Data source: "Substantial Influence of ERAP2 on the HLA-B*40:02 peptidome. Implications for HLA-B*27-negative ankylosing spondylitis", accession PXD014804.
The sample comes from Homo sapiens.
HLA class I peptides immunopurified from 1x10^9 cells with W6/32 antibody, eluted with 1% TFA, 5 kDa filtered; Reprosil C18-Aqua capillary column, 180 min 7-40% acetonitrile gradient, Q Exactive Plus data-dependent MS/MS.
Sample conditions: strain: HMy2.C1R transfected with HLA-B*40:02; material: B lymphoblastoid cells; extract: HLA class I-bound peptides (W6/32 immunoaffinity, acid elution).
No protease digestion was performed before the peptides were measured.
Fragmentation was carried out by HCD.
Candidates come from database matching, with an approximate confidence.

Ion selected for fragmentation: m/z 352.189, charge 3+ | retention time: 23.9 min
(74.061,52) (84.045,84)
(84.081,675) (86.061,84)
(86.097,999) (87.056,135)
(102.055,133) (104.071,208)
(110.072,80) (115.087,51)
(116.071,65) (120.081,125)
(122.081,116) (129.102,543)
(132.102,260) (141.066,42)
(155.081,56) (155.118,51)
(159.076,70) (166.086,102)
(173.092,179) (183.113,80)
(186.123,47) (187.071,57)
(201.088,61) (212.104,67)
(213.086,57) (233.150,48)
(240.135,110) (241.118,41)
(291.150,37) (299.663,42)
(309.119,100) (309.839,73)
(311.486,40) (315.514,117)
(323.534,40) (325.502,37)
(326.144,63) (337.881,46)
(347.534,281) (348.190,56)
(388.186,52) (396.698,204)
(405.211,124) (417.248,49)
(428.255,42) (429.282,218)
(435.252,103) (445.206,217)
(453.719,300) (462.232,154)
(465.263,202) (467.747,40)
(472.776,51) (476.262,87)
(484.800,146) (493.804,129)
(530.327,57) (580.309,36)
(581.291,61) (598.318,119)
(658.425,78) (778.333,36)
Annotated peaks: 132.102 is y1 +L, 598.318 is b5, 299.663 is b5++, 348.190 is b6++ +P, 405.211 is b7++ +N, 462.232 is b8++ +N, 240.135 is b2-H2O, 241.118 is b2-NH3, 580.309 is b5-H2O, 581.291 is b5-NH3, 291.150 is b5-NH3++, 396.698 is b7-NH3++, 453.719 is b8-NH3++, 326.144 is internal PNN, 84.045 is immonium E-H2O, 84.081 is immonium K-NH3, 86.097 is immonium L/I, 87.056 is immonium N, 102.055 is immonium E
Best hit: KEKPDPNNL, firm
Modified residues: none | Molecular formula: C45H75N13O16 | Cleavages seen: 4 of 8 | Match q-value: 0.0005 | Residues the ladder does not order: K1-D5